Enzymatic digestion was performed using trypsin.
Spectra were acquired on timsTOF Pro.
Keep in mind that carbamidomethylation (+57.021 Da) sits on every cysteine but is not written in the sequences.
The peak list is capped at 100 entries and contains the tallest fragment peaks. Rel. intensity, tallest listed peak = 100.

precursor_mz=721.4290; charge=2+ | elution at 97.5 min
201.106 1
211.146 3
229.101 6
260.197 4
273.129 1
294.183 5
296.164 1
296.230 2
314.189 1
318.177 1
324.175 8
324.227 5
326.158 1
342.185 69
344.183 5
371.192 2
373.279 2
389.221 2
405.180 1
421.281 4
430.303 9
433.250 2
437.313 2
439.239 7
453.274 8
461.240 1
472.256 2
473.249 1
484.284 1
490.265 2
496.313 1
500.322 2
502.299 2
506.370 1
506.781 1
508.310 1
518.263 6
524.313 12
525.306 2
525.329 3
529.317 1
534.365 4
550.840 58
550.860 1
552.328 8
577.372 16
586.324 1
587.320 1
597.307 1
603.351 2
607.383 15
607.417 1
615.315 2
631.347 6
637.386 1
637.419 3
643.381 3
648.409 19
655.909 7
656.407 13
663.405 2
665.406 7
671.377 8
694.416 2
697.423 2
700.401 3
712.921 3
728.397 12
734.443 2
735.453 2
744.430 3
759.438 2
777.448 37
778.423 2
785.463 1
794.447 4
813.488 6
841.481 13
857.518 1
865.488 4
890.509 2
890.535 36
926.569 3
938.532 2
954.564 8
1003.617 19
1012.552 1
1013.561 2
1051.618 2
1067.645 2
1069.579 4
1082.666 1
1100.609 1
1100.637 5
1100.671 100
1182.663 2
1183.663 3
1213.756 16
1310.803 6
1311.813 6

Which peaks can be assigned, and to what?
260.197 -> y2, 373.279 -> y3, 430.303 -> y4, 577.372 -> y5, 648.409 -> y6, 777.448 -> y7, 890.535 -> y8, 1003.617 -> y9, 1100.671 -> y10, 550.840 -> y10^2+, 1213.756 -> y11, 607.383 -> y11^2+, 1310.803 -> y12, 655.909 -> y12^2+, 229.101 -> b2, 342.185 -> b3, 439.239 -> b4, 552.328 -> b5, 665.406 -> b6, 794.447 -> b7, 865.488 -> b8, 1012.552 -> b9, 1069.579 -> b10, 1182.663 -> b11, 759.438 -> y7-18, 1082.666 -> y10-18, 324.175 -> b3-18, 201.106 -> a2, 314.189 -> a3, 712.921 -> prec-17^2+, 211.146 -> int. PL, 324.227 -> int. LPL, 389.221 -> int. AFGL, 405.180 -> int. EAFG, 421.281 -> int. PLPL, 437.313 -> int. LPLI, 453.274 -> int. PLIE, 461.240 -> int. IEAF, 534.365 -> int. PLPLI, 663.405 -> int. PLPLIE, 671.377 -> int. PLIEAF, 1311.813 -> y12 13C

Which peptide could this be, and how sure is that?
  MPLPLIEAFGLLK (0.99)

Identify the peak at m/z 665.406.
Ion: b6. m/z: 665.406. Corresponds to the first 6 residues (MPLPLI), charge 1+.

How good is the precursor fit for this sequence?
Theoretical m/z = 721.4280, thus error = +1.4 ppm.

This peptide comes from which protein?
fumarate hydratase (EDS130_LOCUS6817, A0A813VM43, Adineta ricciae), residues 601 to 613; number of other genes with the same peptide: 8.

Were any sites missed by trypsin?
It has none.